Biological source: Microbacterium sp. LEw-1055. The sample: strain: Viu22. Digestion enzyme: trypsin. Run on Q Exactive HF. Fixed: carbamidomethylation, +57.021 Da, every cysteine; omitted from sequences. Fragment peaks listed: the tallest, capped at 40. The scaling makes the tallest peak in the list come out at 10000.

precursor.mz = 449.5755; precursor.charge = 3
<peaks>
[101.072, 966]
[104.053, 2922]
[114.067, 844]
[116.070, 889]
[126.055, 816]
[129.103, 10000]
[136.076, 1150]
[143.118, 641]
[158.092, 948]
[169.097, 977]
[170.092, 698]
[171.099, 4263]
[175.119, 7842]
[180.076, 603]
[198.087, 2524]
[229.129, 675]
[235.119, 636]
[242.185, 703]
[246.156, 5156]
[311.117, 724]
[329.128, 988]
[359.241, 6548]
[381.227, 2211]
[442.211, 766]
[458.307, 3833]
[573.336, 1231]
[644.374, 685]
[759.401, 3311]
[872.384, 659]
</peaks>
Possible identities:
1. QSMLKDADVLAR 99%
Formula: C56H99N17O19S
Bonds covered: 7 of 11
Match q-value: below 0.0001
Measured neutral mass: 1345.705 Da
Marked peaks:
<peaks>
[101.072, 966] [a1]
[104.053, 2922] [immonium M]
[114.067, 844] [?]
[116.070, 889] [?]
[126.055, 816] [?]
[129.103, 10000] [?]
[136.076, 1150] [?]
[143.118, 641] [?]
[158.092, 948] [y1-NH3]
[169.097, 977] [?]
[170.092, 698] [?]
[171.099, 4263] [?]
[175.119, 7842] [y1]
[180.076, 603] [?]
[198.087, 2524] [b2-H2O]
[229.129, 675] [y2-NH3]
[235.119, 636] [?]
[242.185, 703] [int. LK]
[246.156, 5156] [y2]
[311.117, 724] [?]
[329.128, 988] [b3-H2O]
[359.241, 6548] [y3]
[381.227, 2211] [?]
[442.211, 766] [b4-H2O]
[458.307, 3833] [y4]
[573.336, 1231] [y5]
[644.374, 685] [y6]
[759.401, 3311] [y7]
[872.384, 659] [b8-NH3]
</peaks>